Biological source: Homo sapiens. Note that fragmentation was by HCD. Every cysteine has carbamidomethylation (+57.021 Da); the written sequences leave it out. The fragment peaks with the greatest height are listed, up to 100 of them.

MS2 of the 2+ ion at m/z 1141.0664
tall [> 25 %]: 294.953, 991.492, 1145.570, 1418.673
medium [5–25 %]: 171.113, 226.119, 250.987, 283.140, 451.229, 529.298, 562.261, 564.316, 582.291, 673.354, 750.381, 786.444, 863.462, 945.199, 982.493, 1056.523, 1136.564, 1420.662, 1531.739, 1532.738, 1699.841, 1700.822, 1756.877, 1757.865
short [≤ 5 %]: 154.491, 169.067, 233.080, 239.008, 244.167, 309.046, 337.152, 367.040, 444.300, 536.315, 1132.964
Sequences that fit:
  AVEPQGPALGSEPMMLGSPTSPK, 99%
Modified residues: none; Monoisotopic mass: 2280.1130 Da; Error: +2.3 ppm; Explained intensity: 72%; Protein match: Nucleoporin NUP35 (NUP35, Q8NFH5); Location: 5-27; Protein's organism: Homo sapiens; Neutral mass: 2280.118 Da; Stretches of unproven order: A1-V2, P4-Q5, P7-A8, G10-E12, P13-M15, G17-S18, P19-S21, P22-K23
Peak labels: 171.113: b2, 226.119: int(PQ), 244.167: y2, 283.140: int(PQG), 451.229: int(PQGPA), 529.298: y5, 564.316: int(PQGPAL), 582.291: b6, 673.354: y7, 750.381: b8, 786.444: y8, 863.462: b9, 982.493: y20-18^2+, 991.492: y20^2+, 1136.564: b12, 1145.570: y11, 1418.673: y14, 1531.739: y15, 1532.738: y15 iso1, 1699.841: y17, 1756.877: y18